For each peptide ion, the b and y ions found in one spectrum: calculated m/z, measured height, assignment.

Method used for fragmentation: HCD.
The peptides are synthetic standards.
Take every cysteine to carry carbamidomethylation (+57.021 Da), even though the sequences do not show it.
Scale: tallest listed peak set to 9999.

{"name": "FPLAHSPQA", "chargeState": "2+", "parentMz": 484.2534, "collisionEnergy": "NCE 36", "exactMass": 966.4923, "ions": [[218.114, 1999, "y2"], [245.128, 3501, "b2"], [283.658, 600, "b5²⁺"], [315.166, 9999, "y3"], [327.174, 600, "b6²⁺"], [358.213, 800, "b3"], [375.700, 600, "b7²⁺"], [402.198, 6801, "y4"], [410.719, 1999, "y8²⁺"], [429.250, 900, "b4"], [539.257, 1700, "y5"], [566.309, 1500, "b5"], [610.294, 1700, "y6"], [653.341, 2900, "b6"], [723.378, 2500, "y7"], [750.393, 500, "b7"], [820.431, 1899, "y8"]]}

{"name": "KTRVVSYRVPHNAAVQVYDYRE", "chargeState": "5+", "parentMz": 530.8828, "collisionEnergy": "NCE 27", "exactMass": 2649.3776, "ions": [[148.060, 300, "y1"], [304.162, 200, "y2"], [373.161, 1100, "y5²⁺"], [422.695, 200, "y6²⁺"], [441.926, 200, "b11³⁺"], [467.225, 3200, "y3"], [479.941, 1100, "b12³⁺"], [503.620, 4699, "b13³⁺"], [527.299, 9999, "b14³⁺"], [545.330, 200, "b9²⁺"], [560.322, 4399, "b15³⁺"], [582.252, 4499, "y4"], [603.008, 6098, "b16³⁺"], [636.031, 600, "b17³⁺"], [662.386, 300, "b11²⁺"], [745.315, 3999, "y5"], [754.926, 200, "b13²⁺"], [790.444, 1200, "b14²⁺"], [839.979, 1400, "b15²⁺"], [844.384, 1400, "y6"], [904.008, 1000, "b16²⁺"], [972.442, 100, "y7"]]}

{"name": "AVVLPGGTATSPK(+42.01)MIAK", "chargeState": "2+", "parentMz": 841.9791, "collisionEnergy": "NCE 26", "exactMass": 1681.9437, "ions": [[147.113, 200, "y1"], [171.113, 1300, "b2"], [218.150, 300, "y2"], [270.181, 7001, "b3"], [331.234, 100, "y3"], [383.265, 1200, "b4"], [480.318, 100, "b5"], [650.850, 9198, "y13²⁺"], [707.392, 2500, "y14²⁺"], [729.433, 1000, "y6"], [816.465, 600, "y7"], [917.512, 800, "y8"], [988.550, 600, "y9"], [1089.597, 300, "y10"], [1146.619, 400, "y11"], [1203.640, 800, "y12"], [1300.693, 9999, "y13"], [1413.777, 400, "y14"]]}

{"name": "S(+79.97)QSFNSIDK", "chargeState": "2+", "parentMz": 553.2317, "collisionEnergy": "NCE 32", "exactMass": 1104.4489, "ions": [[147.113, 6000, "y1"], [262.140, 9999, "y2"], [296.064, 900, "b2"], [375.224, 1899, "y3"], [462.256, 3899, "y4"], [576.299, 6801, "y5"], [723.367, 6801, "y6"], [810.399, 8300, "y7"]]}

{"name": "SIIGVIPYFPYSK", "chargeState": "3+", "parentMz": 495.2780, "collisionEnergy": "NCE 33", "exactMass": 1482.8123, "ions": [[147.113, 1100, "y1"], [199.108, 700, "y3²⁺"], [201.123, 4099, "b2"], [234.145, 1200, "y2"], [247.634, 2300, "y4²⁺"], [314.207, 700, "b3"], [371.229, 3798, "b4"], [397.208, 600, "y3"], [451.226, 1800, "y7²⁺"], [470.297, 2800, "b5"], [494.261, 9999, "y4"], [583.381, 700, "b6"], [641.329, 2800, "y5"], [804.393, 600, "y6"], [901.445, 5898, "y7"], [1014.529, 1000, "y8"]]}

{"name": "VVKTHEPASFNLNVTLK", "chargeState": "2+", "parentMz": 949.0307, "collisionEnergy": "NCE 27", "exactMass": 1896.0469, "ions": [[147.113, 300, "y1"], [260.197, 200, "y2"], [361.245, 400, "y3"], [428.287, 300, "b4"], [565.346, 300, "b5"], [574.356, 200, "y5"], [605.814, 200, "b11²⁺"], [694.388, 1400, "b6"], [719.378, 300, "b13²⁺"], [735.391, 300, "y13²⁺"], [768.912, 200, "b14²⁺"], [785.915, 400, "y14²⁺"], [819.436, 200, "b15²⁺"], [849.962, 700, "y15²⁺"], [875.978, 200, "b16²⁺"], [949.510, 9999, "b9"], [1035.583, 200, "y9"], [1203.673, 2500, "y11"], [1210.621, 200, "b11"], [1332.716, 500, "y12"], [1469.775, 500, "y13"], [1536.817, 300, "b14"], [1570.822, 200, "y14"]]}

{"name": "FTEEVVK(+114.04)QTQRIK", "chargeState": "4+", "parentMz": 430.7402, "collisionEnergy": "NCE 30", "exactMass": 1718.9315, "ions": [[147.113, 2500, "y1"], [249.123, 3000, "b2"], [260.197, 700, "y2"], [323.206, 800, "y5²⁺"], [339.205, 200, "y7³⁺"], [372.228, 900, "y8³⁺"], [378.166, 1000, "b3"], [387.235, 1200, "y6²⁺"], [405.251, 300, "y9³⁺"], [416.298, 1200, "y3"], [448.265, 300, "y10³⁺"], [491.279, 800, "y11³⁺"], [507.209, 2800, "b4"], [508.304, 9999, "y7²⁺"], [544.357, 1800, "y4"], [557.838, 9599, "y8²⁺"], [606.277, 600, "b5"], [607.372, 5898, "y9²⁺"], [645.404, 4699, "y5"], [671.894, 8998, "y10²⁺"], [736.415, 2300, "y11²⁺"], [773.463, 3999, "y6"], [1015.601, 1000, "y7"], [1114.669, 400, "y8"]]}

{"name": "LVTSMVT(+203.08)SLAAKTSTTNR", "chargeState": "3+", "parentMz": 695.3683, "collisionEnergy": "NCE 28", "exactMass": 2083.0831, "ions": [[175.119, 400, "y1"], [213.160, 9999, "b2"], [314.207, 2400, "b3"], [401.239, 400, "b4"], [491.257, 400, "y4"], [531.799, 300, "y10²⁺"], [532.280, 2400, "b5"], [575.315, 1200, "y11²⁺"], [578.289, 1999, "y5"], [631.348, 1500, "b6"], [679.337, 4399, "y6"], [727.378, 1300, "y12²⁺"], [776.912, 4199, "y13²⁺"], [807.432, 2300, "y7"], [842.433, 1999, "y14²⁺"], [878.469, 3401, "y8"], [885.949, 1999, "y15²⁺"], [936.473, 8900, "y16²⁺"], [949.506, 5400, "y9"], [1062.590, 1600, "y10"], [1149.622, 2600, "y11"]]}

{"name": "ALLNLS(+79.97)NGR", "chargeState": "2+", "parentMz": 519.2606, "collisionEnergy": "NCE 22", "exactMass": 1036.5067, "ions": [[175.119, 300, "y1"], [185.128, 6601, "b2"], [232.140, 400, "y2"], [298.213, 2700, "b3"], [346.183, 600, "y3"], [370.658, 400, "y6²⁺"], [412.255, 1500, "b4"], [427.200, 9999, "y7²⁺"], [483.742, 1700, "y8²⁺"], [513.182, 4199, "y4"], [525.340, 900, "b5"], [626.266, 2600, "y5"], [740.309, 7699, "y6"], [853.393, 6801, "y7"]]}

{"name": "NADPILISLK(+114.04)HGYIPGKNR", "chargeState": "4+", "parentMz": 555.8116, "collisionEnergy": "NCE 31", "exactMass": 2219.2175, "ions": [[175.119, 1000, "y1"], [186.087, 6098, "b2"], [191.115, 400, "y5³⁺"], [286.169, 2600, "y5²⁺"], [289.162, 400, "y2"], [301.114, 2099, "b3"], [342.711, 400, "y6²⁺"], [417.257, 500, "y3"], [474.278, 700, "y4"], [495.276, 600, "y12³⁺"], [521.283, 1700, "y9²⁺"], [532.970, 500, "y13³⁺"], [570.665, 1600, "y14³⁺"], [571.331, 9999, "y5"], [608.360, 1000, "y15³⁺"], [624.335, 900, "b6"], [640.711, 7402, "y16³⁺"], [642.352, 2199, "y10²⁺"], [679.053, 600, "y17³⁺"], [687.380, 500, "b12²⁺"], [698.894, 2600, "y11²⁺"], [737.419, 500, "b7"], [742.410, 9701, "y12²⁺"], [798.952, 9101, "y13²⁺"], [847.478, 1000, "y7"], [855.494, 9398, "y14²⁺"], [904.500, 1700, "y8"], [912.036, 2500, "y15²⁺"], [1041.559, 800, "y9"]]}

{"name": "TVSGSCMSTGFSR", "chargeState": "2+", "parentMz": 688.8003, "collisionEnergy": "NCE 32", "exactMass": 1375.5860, "ions": [[175.119, 500, "y1"], [201.123, 2900, "b2"], [262.151, 600, "y2"], [288.155, 500, "b3"], [409.219, 200, "y3"], [466.241, 1100, "y4"], [473.199, 400, "y8²⁺"], [567.289, 1200, "y5"], [588.742, 200, "y11²⁺"], [654.321, 3899, "y6"], [785.361, 2800, "y7"], [945.392, 2199, "y8"], [1032.424, 1300, "y9"], [1089.445, 2600, "y10"], [1176.477, 9999, "y11"]]}

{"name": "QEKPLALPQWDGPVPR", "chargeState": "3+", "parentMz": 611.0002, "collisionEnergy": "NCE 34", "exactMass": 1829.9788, "ions": [[175.119, 800, "y1"], [234.650, 100, "y4²⁺"], [258.108, 300, "b2"], [272.172, 1800, "y2"], [371.240, 300, "y3"], [386.203, 200, "b3"], [468.293, 1300, "y4"], [483.256, 200, "b4"], [525.314, 9999, "y5"], [526.270, 1200, "y9²⁺"], [582.812, 100, "y10²⁺"], [596.340, 100, "b5"], [640.341, 3798, "y6"], [667.377, 1000, "b6"], [723.399, 200, "y13²⁺"], [730.880, 500, "b13²⁺"], [780.461, 1700, "b7"], [826.421, 5297, "y7"], [954.479, 1400, "y8"], [1005.573, 400, "b9"], [1051.532, 2300, "y9"]]}

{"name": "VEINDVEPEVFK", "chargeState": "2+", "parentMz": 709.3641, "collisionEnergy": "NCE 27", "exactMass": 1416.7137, "ions": [[147.113, 400, "y1"], [229.118, 9999, "b2"], [294.181, 1500, "y2"], [342.202, 1100, "b3"], [393.250, 500, "y3"], [456.245, 300, "b4"], [522.292, 100, "y4"], [538.767, 200, "y9²⁺"], [571.272, 900, "b5"], [595.309, 900, "y10²⁺"], [619.345, 4399, "y5"], [670.341, 200, "b6"], [748.388, 2800, "y6"], [799.383, 200, "b7"], [847.456, 1700, "y7"], [962.483, 2099, "y8"], [1076.526, 3701, "y9"], [1189.610, 1999, "y10"], [1318.652, 200, "y11"]]}